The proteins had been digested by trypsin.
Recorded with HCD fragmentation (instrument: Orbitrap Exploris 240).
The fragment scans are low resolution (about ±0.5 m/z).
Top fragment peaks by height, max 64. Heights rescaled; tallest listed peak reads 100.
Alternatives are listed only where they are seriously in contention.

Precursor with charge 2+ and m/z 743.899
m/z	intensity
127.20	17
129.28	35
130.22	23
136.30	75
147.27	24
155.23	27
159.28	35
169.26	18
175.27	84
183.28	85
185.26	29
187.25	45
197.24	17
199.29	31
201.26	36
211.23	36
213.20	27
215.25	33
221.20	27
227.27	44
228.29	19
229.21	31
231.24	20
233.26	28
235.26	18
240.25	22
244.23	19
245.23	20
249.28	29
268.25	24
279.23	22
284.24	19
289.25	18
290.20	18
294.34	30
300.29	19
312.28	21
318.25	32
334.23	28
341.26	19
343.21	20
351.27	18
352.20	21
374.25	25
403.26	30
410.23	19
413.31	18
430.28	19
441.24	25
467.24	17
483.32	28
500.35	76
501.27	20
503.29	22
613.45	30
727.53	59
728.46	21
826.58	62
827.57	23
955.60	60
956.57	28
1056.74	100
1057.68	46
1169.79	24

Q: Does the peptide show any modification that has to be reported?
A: None.

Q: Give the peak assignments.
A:
- 175.27: y1
- 403.26: y3
- 500.35: y4
- 613.45: y5
- 727.53: y6
- 826.58: y7
- 955.60: y8
- 1056.74: y9
- 1169.79: y10
- 221.20: b2
- 318.25: b3
- 483.32: y4-17
- 300.29: b3-18
- 413.31: b4-18
- 290.20: y2 or a3
- 501.27: y4 isotope
- 728.46: y6 isotope
- 827.57: y7 isotope
- 956.57: y8 isotope
- 1057.68: y9 isotope

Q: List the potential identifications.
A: {"YGPLTEVNLPIDR": "confident"}

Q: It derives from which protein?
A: Probable RNA-binding protein 19 isoform X1 (LOC552231, A0A7M7H474), residues 389 to 401.